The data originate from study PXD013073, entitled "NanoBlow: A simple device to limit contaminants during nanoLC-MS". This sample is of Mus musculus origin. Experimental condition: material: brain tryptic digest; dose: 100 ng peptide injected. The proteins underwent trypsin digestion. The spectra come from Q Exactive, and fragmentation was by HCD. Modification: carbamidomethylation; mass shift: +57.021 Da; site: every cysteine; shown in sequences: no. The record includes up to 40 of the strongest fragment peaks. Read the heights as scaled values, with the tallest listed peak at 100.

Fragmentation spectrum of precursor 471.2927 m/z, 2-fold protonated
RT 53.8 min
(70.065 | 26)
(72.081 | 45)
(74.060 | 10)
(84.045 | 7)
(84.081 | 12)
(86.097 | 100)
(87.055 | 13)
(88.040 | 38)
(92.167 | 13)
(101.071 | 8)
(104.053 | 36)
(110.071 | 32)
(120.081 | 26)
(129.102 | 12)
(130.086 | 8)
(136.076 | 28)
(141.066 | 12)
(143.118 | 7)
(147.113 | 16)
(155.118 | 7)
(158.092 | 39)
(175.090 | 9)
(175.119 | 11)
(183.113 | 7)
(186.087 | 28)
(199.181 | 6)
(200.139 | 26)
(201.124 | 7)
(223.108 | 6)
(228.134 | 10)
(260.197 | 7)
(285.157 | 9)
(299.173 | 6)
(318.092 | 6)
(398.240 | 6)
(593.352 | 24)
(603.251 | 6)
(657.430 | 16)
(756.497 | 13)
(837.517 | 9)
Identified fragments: imm V (72.08), imm K-NH3 (84.08), imm L/I (86.10), a1 (87.06), y1-H2O (129.10), y1-NH3 (130.09), y1 (147.11), a2 (158.09), b2 (186.09), internal-NL-CO (200.14), internal-NL (228.13), y2 (260.20), b3 (285.16), internal-NLA (299.17), internal-AVNL (398.24), y6 (657.43), y7 (756.50)
Peptide call: NAVNLAVLK
Confidence in the match: 99%
PTMs: none
Molecular formula: C42H76N12O12
Error: +0.3 ppm
Intensity explained: 52%
Bond coverage: 4 of 8
Precursor neutral mass: 940.571 Da
Order taken from the database: N1-A2, N4-V7